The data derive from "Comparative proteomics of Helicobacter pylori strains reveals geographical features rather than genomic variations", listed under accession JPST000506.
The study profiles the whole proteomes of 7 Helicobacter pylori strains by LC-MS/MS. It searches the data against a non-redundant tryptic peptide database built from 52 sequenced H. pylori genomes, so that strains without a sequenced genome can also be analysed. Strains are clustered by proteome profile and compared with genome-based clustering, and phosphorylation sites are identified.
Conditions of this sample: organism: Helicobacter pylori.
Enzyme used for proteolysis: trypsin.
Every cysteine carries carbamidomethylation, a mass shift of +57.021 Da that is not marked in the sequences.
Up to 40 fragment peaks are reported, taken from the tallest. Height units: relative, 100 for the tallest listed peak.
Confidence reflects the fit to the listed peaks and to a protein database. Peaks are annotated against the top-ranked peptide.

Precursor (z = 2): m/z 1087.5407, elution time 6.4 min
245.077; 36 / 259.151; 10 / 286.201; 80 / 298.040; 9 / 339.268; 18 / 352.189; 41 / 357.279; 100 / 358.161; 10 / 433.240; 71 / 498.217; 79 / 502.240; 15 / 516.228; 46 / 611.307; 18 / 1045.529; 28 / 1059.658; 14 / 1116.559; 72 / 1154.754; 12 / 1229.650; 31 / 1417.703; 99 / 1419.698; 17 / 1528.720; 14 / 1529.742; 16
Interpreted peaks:
y14	1417.70
b5-H2O	498.22
y11	1116.56
y4	433.24
b5	516.23
b2	245.08
y12	1229.65
y10	1045.53
b6-H2O	611.31
y15-NH3	1528.72
b3	358.16
Rank 1: DEISAIQGMIANAQEAVAQSK
Est. probability: 0.90
Also possible: -
Molecular formula: C90H152N26O34S; Precursor mass error: -0.8 ppm; Protein match: Adhesin (babA, Q6DSZ5); Protein positions: 177-197; Order taken from the database: D1-E2, S4-A5, I6-Q7, G8-M9, N12-V17, A18-K21